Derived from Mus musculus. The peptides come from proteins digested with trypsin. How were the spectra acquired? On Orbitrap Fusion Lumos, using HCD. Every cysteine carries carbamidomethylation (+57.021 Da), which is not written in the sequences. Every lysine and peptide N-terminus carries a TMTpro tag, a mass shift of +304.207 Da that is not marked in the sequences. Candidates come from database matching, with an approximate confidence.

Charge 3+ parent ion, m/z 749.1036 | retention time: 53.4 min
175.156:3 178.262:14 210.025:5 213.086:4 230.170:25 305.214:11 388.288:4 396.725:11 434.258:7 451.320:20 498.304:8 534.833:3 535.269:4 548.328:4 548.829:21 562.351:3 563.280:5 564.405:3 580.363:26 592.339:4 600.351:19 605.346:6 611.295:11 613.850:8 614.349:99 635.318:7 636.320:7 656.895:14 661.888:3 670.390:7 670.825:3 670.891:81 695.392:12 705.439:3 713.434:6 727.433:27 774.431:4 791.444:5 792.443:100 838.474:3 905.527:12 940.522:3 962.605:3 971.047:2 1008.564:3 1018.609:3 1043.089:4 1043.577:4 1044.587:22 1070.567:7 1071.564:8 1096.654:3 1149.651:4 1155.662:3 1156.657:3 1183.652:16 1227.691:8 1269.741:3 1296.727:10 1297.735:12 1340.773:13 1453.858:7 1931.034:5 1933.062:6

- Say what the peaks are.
  m/z 451.320: y(1)
m/z 580.363: y(2)
m/z 695.392: y(3)
m/z 792.443: y(4)
m/z 396.725: y(4)²⁺
m/z 905.527: y(5)
m/z 1018.609: y(6)
m/z 1149.651: y(7)
m/z 434.258: b(1)
m/z 498.304: b(3)²⁺
m/z 1096.654: b(4)
m/z 548.829: b(4)²⁺
m/z 1227.691: b(5)
m/z 614.349: b(5)²⁺
m/z 1340.773: b(6)
m/z 670.891: b(6)²⁺
m/z 1453.858: b(7)
m/z 727.433: b(7)²⁺
m/z 562.351: y(2)-H2O
m/z 774.431: y(4)-H2O
m/z 605.346: b(5)-H2O²⁺
m/z 661.888: b(6)-H2O²⁺
m/z 213.086: PD internal
m/z 305.214: tag ion

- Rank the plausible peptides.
  EKETMIIPDEK, secure, 99%

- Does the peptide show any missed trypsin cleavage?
  Yes, 1; the enzyme did not cut after K2.